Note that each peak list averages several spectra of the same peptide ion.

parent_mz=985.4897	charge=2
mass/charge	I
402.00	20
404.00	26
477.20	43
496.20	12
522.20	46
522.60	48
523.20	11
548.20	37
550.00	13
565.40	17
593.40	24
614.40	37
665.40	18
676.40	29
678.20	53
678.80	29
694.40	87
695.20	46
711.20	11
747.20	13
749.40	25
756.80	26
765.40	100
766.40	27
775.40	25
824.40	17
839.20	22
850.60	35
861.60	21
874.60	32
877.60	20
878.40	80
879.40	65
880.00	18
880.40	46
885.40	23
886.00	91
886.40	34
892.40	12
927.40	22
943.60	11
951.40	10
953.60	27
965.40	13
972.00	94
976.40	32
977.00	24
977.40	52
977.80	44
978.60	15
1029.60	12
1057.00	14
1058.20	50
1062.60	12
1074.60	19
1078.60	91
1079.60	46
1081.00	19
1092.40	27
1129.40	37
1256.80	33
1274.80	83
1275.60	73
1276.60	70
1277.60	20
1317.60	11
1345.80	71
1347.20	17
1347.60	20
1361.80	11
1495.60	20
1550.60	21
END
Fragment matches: [(522.20, "y4"), (593.40, "y5"), (676.40, "y6-H2O"), (678.20, "b7-H2O"), (694.40, "y6"), (765.40, "y7"), (766.40, "y7 M+1"), (775.40, "b8-H2O or y15^2"), (878.40, "y8"), (885.40, "y17^2"), (892.40, "b9"), (976.40, "prec-H2O^2"), (977.40, "y9"), (1074.60, "b11-H2O"), (1078.60, "y10"), (1079.60, "y10 M+1"), (1092.40, "b11"), (1274.80, "y12"), (1345.80, "y13")]
Potential peptides:
  ISYGGM(ox)APVTVLATATC(cam)NK, secure
Formula: C84H140N22O28S2

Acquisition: Sample origin: Danio rerio. The technique used to fragment the peptides was CID. Fragment tolerance: 0.5 m/z.